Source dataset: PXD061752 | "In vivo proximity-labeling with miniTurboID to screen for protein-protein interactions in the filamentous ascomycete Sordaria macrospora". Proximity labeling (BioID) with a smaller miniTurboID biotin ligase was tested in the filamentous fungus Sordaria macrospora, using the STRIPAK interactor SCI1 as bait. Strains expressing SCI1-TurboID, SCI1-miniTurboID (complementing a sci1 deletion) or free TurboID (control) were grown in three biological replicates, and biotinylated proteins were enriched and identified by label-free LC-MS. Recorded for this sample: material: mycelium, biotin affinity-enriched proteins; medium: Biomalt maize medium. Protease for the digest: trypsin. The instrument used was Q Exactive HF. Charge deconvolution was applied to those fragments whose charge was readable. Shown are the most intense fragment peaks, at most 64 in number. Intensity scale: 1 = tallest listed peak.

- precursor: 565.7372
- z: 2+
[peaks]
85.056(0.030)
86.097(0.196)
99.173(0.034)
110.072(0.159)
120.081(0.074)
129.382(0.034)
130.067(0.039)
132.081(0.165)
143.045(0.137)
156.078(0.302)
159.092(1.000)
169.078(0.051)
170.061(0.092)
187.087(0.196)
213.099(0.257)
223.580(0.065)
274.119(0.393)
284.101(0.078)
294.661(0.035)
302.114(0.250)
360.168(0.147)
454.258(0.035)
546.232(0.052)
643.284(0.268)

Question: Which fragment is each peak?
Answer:
- 156.08: y1
- 213.10: y2
- 360.17: y3
- 546.23: y5
- 643.28: y6
- 302.11: b2
- 284.10: b2-H2O
- 274.12: a2
- 110.07: Imm-H
- 120.08: Imm-F
- 159.09: Imm-W

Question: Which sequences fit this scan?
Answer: {"DWWPADFGH": 0.98}

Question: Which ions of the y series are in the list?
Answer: y1, y2, y3, y5 and y6.